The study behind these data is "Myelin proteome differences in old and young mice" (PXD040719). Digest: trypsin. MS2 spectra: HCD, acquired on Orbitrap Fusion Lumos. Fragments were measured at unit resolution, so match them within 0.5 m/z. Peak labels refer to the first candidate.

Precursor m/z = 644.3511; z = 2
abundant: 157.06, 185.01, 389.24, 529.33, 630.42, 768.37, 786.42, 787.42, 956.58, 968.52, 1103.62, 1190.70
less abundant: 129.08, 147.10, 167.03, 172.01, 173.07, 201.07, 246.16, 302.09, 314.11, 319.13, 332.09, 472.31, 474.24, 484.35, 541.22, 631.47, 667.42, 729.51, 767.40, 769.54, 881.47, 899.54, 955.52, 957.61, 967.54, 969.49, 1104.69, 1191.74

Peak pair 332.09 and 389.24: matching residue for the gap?
With a residue mass of 57.02, glycine (G) matches the gap of 57.15.

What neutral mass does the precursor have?
The neutral mass is 1286.688 Da, from (m/z − 1.00728) × 2.

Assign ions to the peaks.
147.10 y1 | 246.16 y2 | 472.31 y4 | 529.33 y5 | 630.42 y6 | 729.51 y7 | 786.42 y8 | 899.54 y9 | 956.58 y10 | 1103.62 y11 | 1190.70 y12 | 185.01 b2 | 332.09 b3 | 389.24 b4 | 129.08 y1-18 | 881.47 y9-18 | 167.03 b2-18 | 314.11 b3-18 | 484.35 b5-18 | 541.22 b6-18 | 157.06 a2 | 474.24 a5 | 631.47 y6 iso1 | 787.42 y8 iso1 | 957.61 y10 iso1 | 1104.69 y11 iso1 | 1191.74 y12 iso1

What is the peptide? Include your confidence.
PSFGIGVTGPEVK [secure, 99%]

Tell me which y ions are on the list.
y1, y2, y4, y5, y6, y7, y8, y9, y10, y11 and y12.

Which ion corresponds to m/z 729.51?
The ion at m/z 729.51 is y7, corresponding to the last 7 residues (VTGPEVK), charge 1+.

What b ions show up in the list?
b2, b3 and b4.

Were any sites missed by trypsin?
Zero.